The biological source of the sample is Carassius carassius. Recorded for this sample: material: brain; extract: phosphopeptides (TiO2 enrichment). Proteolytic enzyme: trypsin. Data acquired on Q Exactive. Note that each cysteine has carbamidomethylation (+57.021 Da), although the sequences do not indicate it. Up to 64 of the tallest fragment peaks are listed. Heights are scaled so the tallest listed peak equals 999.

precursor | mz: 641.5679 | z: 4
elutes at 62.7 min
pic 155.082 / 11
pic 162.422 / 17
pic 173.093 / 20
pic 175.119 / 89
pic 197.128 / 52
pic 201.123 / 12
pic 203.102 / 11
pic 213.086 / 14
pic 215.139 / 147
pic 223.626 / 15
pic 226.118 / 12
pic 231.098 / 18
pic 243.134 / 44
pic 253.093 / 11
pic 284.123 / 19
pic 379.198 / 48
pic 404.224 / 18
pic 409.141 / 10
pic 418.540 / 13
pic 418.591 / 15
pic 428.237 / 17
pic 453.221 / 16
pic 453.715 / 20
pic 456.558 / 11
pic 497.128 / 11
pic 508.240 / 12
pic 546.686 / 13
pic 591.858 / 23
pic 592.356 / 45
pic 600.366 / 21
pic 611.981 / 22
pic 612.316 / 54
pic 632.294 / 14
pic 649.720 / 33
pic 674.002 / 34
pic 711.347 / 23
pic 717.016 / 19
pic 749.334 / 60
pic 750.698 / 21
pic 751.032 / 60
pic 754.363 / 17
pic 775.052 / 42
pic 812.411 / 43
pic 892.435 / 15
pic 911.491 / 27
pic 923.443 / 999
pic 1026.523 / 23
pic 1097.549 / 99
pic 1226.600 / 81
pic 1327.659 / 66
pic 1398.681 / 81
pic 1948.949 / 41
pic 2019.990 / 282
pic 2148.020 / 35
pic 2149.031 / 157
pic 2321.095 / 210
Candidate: EIATEADVNLAELRDPQHDRDR - highly likely
Modified residues: none; Theoretical neutral mass: 2562.2423 Da; Precursor error: +0.1 ppm; Cleavages seen: 10 of 21; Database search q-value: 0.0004; Precursor neutral mass: 2562.242 Da; Stretches of unproven order: E1-I2, V8-L10, A11-D15, P16-D19, R20-D21
Peaks accounted for: y1 (175.119) | y3²⁺ (223.626) | y7 (923.443) | y12²⁺ (754.363) | y15³⁺ (611.981) | y16 (1948.949) | y17 (2019.990) | y17³⁺ (674.002) | y18 (2149.031) | y18³⁺ (717.016) | y19³⁺ (750.698) | b2 (243.134) | y3-H2O (428.237) | y7-H2O²⁺ (453.221) | y7-NH3²⁺ (453.715) | a2 (215.139) | internal AT-H2O (155.082) | internal AT (173.093) | internal TE-CO (203.102) | internal DP (213.086) | internal PQ (226.118) | internal TE (231.098) | internal HD (253.093) | internal PQHDRD (749.334)